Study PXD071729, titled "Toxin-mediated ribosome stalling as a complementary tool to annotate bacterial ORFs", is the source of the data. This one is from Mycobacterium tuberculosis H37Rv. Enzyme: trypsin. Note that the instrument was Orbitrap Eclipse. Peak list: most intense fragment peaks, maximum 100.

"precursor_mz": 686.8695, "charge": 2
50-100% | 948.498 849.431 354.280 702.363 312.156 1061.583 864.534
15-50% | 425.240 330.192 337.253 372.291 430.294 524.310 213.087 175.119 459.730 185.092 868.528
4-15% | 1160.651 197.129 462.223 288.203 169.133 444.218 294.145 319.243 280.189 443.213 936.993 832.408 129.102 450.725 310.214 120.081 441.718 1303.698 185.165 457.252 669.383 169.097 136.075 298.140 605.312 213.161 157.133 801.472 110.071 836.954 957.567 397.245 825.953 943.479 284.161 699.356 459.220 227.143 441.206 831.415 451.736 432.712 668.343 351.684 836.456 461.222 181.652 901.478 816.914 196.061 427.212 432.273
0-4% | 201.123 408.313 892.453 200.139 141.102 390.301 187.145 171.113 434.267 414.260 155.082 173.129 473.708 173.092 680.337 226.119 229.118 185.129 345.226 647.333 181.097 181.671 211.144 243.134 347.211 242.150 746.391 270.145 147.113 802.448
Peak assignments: 120.081 is immonium F | 155.082 is int PG | 169.133 is int PV-CO | 175.119 is y1+ | 185.092 is a2+ | 185.165 is int VL-CO | 197.129 is int PV | 213.087 is b2+ | 213.161 is int VL | 243.134 is int EI | 284.161 is a3+ | 288.203 is y2+ | 294.145 is b3-H2O+ | 310.214 is int PVL | 312.156 is b3+ | 351.684 is y6++ | 397.245 is a4+ | 425.240 is b4+ | 524.310 is b5+ | 605.312 is y5+ | 702.363 is y6+ | 831.415 is y7-H2O+ | 832.408 is y7-NH3+ | 849.431 is y7+ | 948.498 is y8+ | 1061.583 is y9+ | 1160.651 is y10+
Hits:
1. DPVLVFPGMEIR: high
Modified residues: none | Chemical formula: C63H101N15O17S | Intensity explained: 52% | Protein: Uncharacterized protein Rv1815 (Rv1815, P9WLR9) | Location: 28-39 | Peptide ends: one end was not made by the enzyme